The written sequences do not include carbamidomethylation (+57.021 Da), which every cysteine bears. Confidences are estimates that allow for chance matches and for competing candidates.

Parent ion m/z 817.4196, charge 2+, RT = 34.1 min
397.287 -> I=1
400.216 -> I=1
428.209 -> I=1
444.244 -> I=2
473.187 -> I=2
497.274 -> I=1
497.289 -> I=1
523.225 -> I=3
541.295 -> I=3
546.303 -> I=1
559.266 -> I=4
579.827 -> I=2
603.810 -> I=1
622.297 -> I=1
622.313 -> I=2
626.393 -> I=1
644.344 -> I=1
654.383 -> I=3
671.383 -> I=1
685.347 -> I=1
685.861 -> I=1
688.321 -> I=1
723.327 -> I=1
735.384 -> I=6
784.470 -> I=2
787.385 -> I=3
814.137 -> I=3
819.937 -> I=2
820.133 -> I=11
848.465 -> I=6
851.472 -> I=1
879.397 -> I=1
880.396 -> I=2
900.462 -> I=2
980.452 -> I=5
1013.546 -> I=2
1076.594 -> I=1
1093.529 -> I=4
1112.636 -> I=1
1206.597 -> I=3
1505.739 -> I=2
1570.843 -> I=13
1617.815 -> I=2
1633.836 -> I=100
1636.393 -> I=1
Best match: GAGEILLTSMDRDGAK
Match probability: 0.90
Molecular formula: C67H116N20O25S; Theoretical neutral mass: 1632.8141 Da; Precursor error: +6.4 ppm; Intensity explained: 13%; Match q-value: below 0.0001; Protein: Imidazole glycerol phosphate synthase subunit HisF (hisF, B8GW15); Residues: 166-181; Neutral mass: 1632.825 Da; Order not fixed by the main ion series: G1-A2, G3-I5, S9-D11, R12-K16
Peak annotations:
980.452	y_9+
1093.529	y_10+
541.295	b_6+
654.383	b_7+
1206.597	y_11+
1505.739	y_14+
603.810	y_11++
546.303	y_5+
428.209	b_5+
879.397	y_8+
400.216	a_5+
Probable second peptide in the scan: KSDIDEVILVGGM[Oxidation]SR, charge 2, m/z 817.92; its peaks: b_4+ 444.244, y_5+ 523.225, y_6+ 622.297, y_7+ 735.384, b_7+ 787.385, y_8+ 848.465, b_8+ 900.462, b_9+ 1013.546

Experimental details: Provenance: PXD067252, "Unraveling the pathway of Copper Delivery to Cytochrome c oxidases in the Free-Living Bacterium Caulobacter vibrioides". The biological source of the sample is Caulobacter vibrioides NA1000. Sample details: strain: NA1000; material: whole cells. Enzymatic digestion was performed using trypsin. For these measurements the instrument was timsTOF Pro.